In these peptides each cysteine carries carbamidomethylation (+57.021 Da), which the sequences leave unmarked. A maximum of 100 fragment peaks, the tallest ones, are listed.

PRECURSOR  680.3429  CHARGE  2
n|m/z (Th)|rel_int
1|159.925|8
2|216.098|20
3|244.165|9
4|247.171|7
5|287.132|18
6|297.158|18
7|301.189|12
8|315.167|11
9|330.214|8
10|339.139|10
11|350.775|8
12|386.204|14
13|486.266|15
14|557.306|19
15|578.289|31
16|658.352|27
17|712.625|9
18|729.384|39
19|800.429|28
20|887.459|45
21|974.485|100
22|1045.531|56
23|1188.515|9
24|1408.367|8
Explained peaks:
244.17  y2 +PK
301.19  y3 +G
486.27  y5 +GQ
557.31  y6 +A
658.35  y7 +T
729.38  y8 +A
800.43  y9 +A
887.46  y10 +S
974.49  y11 +S
1045.53  y12 +A
315.17  b3 +VSQ
386.20  b4 +A
578.29  y13-H2O^2
297.16  b3-H2O
216.10  SQ internal
Likeliest peptide: VSQASSAATAGQGPK (confidence 99%)
Precursor mass error: -5.7 ppm
Share of listed intensity explained: 84%
Bond coverage: 10 of 14
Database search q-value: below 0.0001
Protein: G patch domain containing 8 (Gpatch8, G3HLK6)
Location: 512-526
Species: Cricetulus griseus

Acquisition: In terms of species, the sample is from Cricetulus griseus. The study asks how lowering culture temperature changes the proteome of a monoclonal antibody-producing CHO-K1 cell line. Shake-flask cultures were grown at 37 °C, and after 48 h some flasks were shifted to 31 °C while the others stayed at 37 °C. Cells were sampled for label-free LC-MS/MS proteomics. Recorded for this sample: strain: CHO-K1 (monoclonal antibody producing); material: cells; medium: SFM-II; treatment: temperature shift to 31 °C. Proteolysis: trypsin. Spectra were acquired by HCD fragmentation; the instrument was Orbitrap Eclipse.